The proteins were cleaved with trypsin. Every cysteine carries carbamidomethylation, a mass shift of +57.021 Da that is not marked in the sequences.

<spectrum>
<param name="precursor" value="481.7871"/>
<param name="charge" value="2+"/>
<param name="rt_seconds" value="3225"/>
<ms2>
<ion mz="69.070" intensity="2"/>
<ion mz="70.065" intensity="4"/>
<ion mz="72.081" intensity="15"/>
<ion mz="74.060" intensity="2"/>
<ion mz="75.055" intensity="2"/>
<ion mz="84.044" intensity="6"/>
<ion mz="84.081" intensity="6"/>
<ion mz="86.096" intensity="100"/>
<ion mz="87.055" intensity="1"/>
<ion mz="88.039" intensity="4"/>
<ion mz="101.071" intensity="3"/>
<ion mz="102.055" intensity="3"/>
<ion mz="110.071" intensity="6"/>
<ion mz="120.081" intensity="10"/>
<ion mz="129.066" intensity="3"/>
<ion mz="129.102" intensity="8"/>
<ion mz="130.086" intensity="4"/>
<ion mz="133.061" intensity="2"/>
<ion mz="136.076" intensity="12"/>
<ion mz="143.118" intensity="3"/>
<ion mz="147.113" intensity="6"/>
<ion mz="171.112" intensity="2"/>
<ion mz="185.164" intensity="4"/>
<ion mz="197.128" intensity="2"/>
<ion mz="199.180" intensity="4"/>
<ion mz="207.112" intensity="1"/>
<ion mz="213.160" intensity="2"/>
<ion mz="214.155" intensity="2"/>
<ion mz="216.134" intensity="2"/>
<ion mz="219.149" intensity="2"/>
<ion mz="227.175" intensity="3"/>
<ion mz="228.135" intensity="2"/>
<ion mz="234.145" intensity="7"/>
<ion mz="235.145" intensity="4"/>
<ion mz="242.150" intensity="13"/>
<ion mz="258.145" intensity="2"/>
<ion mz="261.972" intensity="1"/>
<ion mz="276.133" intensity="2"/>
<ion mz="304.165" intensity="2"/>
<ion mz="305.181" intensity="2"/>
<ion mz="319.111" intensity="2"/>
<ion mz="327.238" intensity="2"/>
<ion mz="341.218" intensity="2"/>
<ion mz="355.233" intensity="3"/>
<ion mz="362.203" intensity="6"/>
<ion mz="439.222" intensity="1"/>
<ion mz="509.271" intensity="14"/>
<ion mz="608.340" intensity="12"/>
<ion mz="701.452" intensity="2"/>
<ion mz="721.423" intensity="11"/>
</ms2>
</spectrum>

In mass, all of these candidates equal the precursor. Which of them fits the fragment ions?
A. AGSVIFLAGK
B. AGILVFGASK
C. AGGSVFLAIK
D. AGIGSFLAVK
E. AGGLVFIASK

Option: B; peptide: AGILVFGASK.

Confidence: near certain
Fragment ions: [(86.096, "Imm-L/I"), (72.081, "Imm-V"), (509.271, "y5"), (242.150, "b3"), (608.340, "y6"), (721.423, "y7"), (120.081, "Imm-F"), (129.102, "y1-H2O"), (234.145, "y2"), (362.203, "y4"), (84.081, "Imm-K-NH3"), (147.113, "y1"), (185.164, "int LV-CO"), (199.180, "int IL-CO"), (130.086, "y1-NH3"), (227.175, "int IL"), (129.066, "b2"), (101.071, "a2"), (355.233, "b4"), (143.118, "int GI-CO"), (213.160, "int LV"), (305.181, "y3"), (276.133, "int FGA"), (327.238, "a4"), (214.155, "a3"), (171.112, "int GI"), (304.165, "int VFG"), (216.134, "y2-H2O")]